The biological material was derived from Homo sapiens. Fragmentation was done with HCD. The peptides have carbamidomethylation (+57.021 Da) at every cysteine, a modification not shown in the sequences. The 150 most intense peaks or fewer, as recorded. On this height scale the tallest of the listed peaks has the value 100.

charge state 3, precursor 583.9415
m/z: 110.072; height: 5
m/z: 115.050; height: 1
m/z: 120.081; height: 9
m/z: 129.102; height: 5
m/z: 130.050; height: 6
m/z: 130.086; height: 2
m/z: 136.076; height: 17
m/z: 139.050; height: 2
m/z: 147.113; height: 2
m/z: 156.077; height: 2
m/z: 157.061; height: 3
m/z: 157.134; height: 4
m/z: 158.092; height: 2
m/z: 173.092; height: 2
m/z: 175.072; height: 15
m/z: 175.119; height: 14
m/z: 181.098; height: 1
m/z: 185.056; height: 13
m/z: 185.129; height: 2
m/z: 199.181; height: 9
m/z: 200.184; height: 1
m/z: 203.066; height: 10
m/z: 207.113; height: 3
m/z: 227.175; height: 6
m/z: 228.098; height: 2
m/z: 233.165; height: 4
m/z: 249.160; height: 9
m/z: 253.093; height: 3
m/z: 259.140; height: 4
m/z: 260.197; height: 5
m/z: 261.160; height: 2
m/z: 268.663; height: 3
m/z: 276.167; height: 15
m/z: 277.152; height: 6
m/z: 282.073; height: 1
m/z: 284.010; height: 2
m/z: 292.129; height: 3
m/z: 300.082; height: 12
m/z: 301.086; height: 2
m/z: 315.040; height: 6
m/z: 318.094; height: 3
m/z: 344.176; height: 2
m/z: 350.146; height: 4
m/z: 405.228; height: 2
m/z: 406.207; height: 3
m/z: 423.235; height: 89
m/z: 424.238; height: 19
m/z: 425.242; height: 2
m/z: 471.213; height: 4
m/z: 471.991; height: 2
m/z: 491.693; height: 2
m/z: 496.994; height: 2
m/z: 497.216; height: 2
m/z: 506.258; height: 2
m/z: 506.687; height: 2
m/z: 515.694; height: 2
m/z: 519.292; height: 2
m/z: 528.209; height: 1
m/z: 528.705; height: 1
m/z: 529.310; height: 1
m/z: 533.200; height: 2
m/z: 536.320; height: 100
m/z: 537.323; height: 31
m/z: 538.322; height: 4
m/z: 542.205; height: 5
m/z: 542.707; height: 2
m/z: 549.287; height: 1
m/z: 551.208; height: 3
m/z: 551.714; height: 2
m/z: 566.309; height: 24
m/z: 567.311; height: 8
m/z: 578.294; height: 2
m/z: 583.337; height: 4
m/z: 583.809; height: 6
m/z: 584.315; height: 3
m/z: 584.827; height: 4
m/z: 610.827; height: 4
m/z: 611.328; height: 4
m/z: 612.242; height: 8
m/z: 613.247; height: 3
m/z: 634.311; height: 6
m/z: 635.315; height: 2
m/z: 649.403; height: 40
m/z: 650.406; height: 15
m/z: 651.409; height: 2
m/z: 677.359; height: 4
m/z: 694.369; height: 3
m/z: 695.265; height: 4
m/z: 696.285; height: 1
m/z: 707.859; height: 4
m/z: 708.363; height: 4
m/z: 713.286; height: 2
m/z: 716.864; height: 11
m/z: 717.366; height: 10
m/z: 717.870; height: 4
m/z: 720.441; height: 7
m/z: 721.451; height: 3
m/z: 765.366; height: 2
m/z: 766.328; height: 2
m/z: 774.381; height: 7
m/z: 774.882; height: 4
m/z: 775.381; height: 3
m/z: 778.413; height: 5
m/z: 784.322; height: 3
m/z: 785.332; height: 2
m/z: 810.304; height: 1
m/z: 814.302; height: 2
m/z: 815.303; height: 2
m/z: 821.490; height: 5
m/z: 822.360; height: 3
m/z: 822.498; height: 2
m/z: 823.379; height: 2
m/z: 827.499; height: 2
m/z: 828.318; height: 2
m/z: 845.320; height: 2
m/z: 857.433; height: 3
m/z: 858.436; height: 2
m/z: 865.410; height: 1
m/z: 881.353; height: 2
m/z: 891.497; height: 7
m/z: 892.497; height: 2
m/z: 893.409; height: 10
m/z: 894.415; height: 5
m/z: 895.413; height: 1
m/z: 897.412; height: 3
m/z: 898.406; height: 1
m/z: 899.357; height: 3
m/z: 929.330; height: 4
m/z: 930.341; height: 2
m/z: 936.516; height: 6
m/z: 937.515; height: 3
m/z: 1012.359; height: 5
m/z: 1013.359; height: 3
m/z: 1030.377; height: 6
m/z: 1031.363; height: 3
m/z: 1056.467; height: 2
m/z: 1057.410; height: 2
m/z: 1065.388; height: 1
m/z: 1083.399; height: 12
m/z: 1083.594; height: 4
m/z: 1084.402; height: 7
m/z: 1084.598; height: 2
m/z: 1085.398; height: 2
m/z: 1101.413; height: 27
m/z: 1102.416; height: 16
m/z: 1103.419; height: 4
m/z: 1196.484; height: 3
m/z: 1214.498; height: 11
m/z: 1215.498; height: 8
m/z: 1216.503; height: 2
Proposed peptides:
#1 DSDPDHFDTAILFTR | 99%
Modified residues: none
Chemical formula: C77H112N20O27
Monoisotopic mass: 1748.8006 Da
Explained intensity: 74%
From protein: A disintegrin and metalloproteinase with thrombospondin motifs 4 (ADAMTS4, O75173)
Residues: 304-318
Protein's organism: Homo sapiens
Neutral mass: 1748.803 Da
Residues whose order the peaks leave open: D1-S2, P4-D5
Assigned peaks:
y1 +R	175.119
y2 +T	276.167
y3 +F	423.235
y4 +L	536.320
y4++	268.663
y5 +I	649.403
y6 +A	720.441
y7 +T	821.490
y8 +D	936.516
y9 +F	1083.594
y10++ +H	610.827
y12++ +PD	716.864
y13++ +D	774.381
b2 +DS	203.066
b3 +D	318.094
b7	814.302
b8 +D	929.330
b9 +T	1030.377
b9++	515.694
b10 +A	1101.413
b10++	551.208
b11 +I	1214.498
y1-NH3	158.092
y2-NH3	259.140
y3-H2O	405.228
y3-NH3	406.207
y4-NH3	519.292
y12-H2O++	707.859
b2-H2O	185.056
b3-H2O	300.082
b9-H2O	1012.359
b9-H2O++	506.687
b10-H2O	1083.399
b10-H2O++	542.205
b11-H2O	1196.484
a2	175.072
AI-CO internal	157.134
TA internal	173.092
AI internal	185.129
IL-CO internal	199.181
IL internal	227.175
LF-CO internal	233.165
DH internal	253.093
LF internal	261.160
PDH internal	350.146
PDHF internal	497.216
PDHFD internal	612.242
PDHFDT internal	713.286
Imm-H	110.072
Imm-F	120.081
IL-CO internal isotope	200.184
b3-H2O isotope	301.086
y3 isotope	424.238
y3 2nd isotope	425.242
y4 isotope	537.323
y4 2nd isotope	538.322
b10-H2O++ isotope	542.707
b10++ isotope	551.714
y10++ isotope	611.328
PDHFD internal isotope	613.247
y5 isotope	650.406
y5 2nd isotope	651.409
y12-H2O++ isotope	708.363
y12++ isotope	717.366
y12++ 2nd isotope	717.870
y6 isotope	721.451
y13++ isotope	774.882
y13++ 2nd isotope	775.381
b7 isotope	815.303
y7 isotope	822.498
b8 isotope	930.341
y8 isotope	937.515
b9-H2O isotope	1013.359
b10-H2O isotope	1084.402
y9 isotope	1084.598
b10-H2O 2nd isotope	1085.398
b10 isotope	1102.416
b10 2nd isotope	1103.419
b11 isotope	1215.498
b11 2nd isotope	1216.503